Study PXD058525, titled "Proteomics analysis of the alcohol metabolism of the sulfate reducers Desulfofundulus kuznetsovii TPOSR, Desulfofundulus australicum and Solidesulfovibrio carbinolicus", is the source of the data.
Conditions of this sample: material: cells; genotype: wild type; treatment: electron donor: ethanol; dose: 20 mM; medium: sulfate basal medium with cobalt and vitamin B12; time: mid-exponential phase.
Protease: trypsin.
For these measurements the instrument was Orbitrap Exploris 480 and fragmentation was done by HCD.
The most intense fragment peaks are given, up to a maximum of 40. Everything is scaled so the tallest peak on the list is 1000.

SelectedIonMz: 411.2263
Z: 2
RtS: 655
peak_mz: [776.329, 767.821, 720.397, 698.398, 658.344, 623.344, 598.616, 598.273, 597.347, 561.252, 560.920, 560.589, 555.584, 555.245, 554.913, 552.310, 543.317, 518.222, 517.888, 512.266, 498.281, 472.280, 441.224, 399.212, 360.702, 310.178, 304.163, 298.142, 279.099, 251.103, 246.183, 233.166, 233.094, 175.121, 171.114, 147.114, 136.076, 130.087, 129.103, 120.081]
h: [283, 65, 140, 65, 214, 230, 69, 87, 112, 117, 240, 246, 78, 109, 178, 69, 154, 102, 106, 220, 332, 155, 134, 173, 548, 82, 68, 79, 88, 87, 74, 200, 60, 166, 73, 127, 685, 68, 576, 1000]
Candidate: TPAEIYK
Confidence in the match: 99%
Formula: C38H60N8O12 | Calculated monoisotopic mass: 820.4331 Da | Backbone bonds with an ion: 5 of 6 | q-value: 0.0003 | From protein: Small ribosomal subunit protein bS1 (C3Y92_01540, A0A4P6HG13) | Protein positions: 506-512 | Order not fixed by the main ion series: E4-I5
Ion assignments: 129.103 [y(1)-H2O] | 130.087 [y(1)-NH3] | 136.076 [immonium Y] | 147.114 [y(1)] | 171.114 [a(2)] | 298.142 [internal PAE] | 310.178 [y(2)] | 360.702 [y(6)++] | 552.310 [y(4)] | 623.344 [y(5)] | 720.397 [y(6)]
Probable co-eluting peptide: QAAYTTVVSHR/3 at m/z 411.55, with 175.121 [y(1)] | 399.212 [y(3)] | 498.281 [y(4)] | 597.347 [y(5)] | 698.398 [y(6)]